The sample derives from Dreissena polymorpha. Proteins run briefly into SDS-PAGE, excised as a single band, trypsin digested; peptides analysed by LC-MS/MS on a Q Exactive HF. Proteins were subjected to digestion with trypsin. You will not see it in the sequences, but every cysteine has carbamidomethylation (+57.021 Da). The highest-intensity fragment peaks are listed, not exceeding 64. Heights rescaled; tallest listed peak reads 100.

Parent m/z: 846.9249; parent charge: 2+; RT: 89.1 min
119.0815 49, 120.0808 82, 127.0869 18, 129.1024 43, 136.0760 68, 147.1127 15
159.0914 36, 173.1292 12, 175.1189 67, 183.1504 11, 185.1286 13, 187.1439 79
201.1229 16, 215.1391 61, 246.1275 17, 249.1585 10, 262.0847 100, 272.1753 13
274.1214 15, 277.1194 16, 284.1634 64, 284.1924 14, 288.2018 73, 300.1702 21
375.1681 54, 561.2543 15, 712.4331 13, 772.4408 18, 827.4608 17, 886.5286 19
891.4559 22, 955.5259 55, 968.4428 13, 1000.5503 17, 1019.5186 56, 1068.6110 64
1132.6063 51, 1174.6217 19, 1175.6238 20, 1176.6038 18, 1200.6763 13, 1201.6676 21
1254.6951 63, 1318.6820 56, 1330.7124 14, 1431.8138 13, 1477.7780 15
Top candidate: TCIWIQDLLM[Oxidation]DLR
Estimated confidence: 99%
Modifications: oxidation on M10; Mass error: -1.3 ppm; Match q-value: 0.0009; From protein: Adenylosuccinate lyase (DPMN_026088, A0A9D4LRW3)
Fragment assignments: 175.1189 y1, 288.2018 y2, 891.4559 y7, 1019.5186 y8, 1132.6063 y9, 1318.6820 y10, 262.0847 b2, 375.1681 b3, 561.2543 b4, 712.4331 y6-CH4SO, 827.4608 y7-CH4SO, 955.5259 y8-CH4SO, 1068.6110 y9-CH4SO, 159.0914 imm(W)